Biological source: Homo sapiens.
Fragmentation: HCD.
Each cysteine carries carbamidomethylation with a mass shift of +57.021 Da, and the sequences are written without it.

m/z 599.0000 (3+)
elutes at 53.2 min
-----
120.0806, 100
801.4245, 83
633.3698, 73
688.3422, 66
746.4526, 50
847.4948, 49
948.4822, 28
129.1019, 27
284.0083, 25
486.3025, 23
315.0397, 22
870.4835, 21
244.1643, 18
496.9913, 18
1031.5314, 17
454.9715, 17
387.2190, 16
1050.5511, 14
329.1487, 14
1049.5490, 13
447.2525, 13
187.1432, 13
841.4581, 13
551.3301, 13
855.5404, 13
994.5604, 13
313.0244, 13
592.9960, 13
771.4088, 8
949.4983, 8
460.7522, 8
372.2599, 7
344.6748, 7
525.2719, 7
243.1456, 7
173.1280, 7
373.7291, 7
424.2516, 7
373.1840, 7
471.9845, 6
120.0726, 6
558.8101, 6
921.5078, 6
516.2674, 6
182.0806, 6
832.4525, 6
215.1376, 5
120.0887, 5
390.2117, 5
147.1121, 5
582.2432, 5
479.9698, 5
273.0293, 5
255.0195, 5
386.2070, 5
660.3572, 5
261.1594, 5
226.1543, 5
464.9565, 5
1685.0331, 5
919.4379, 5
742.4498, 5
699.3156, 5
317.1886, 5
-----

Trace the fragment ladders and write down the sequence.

Charge 3+ and m/z 599.0000 put the neutral mass of the precursor at 1793.978 Da.

Start at 19.018 (water plus a proton) and follow the y series from the C-terminus:
y1 147.1121: +128.0943 = K
y2 244.1643: +97.0522 = P
y3 372.2599: +128.0956 = K
y4 486.3025: +114.0426 = N
y5 633.3698: +147.0673 = F
y6 746.4526: +113.0828 = L/I
y7 847.4948: +101.0422 = T
y8 994.5604: +147.0656 = F
End of the y ladder to MH+: 800.43 = unidentified residues

We read the b series from the N-terminus, starting from a proton (1.007):
b? 688.3422: +687.3349 = unidentified residues
b? 801.4245: +113.0823 = L/I
b? 948.4822: +147.0577 = F
b? 1049.5490: +101.0668 = T

These steps get as far as (687.3349 Da)LFTLFNKPK, leaving the gaps open. Any L could be I.

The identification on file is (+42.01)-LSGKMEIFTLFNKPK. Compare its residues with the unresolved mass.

The gap of 687.3349 is (+42.01)-LSGKME, calculated 687.326.
The whole peptide comes to 1793.975 Da, against 1793.978 measured.

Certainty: 99%
Labelled peaks: {"y1": 147.1121, "y2": 244.1643, "y3": 372.2599, "y4": 486.3025, "y5": 633.3698, "y5^2": 317.1886, "y6": 746.4526, "y6^2": 373.7291, "y7": 847.4948, "y7^2": 424.2516, "y8": 994.5604, "b6": 688.3422, "b6^2": 344.6748, "b7": 801.4245, "b8": 948.4822, "b9": 1049.5490, "b9^2": 525.2719, "y1-18": 129.1019, "y2-18": 226.1543, "b9-18": 1031.5314, "b9-18^2": 516.2674, "a2": 215.1376, "p-18^3": 592.9960, "int NK": 243.1456, "int IF": 261.1594, "int FNK": 390.2117, "immonium F": 120.0806, "b9+i": 1050.5511}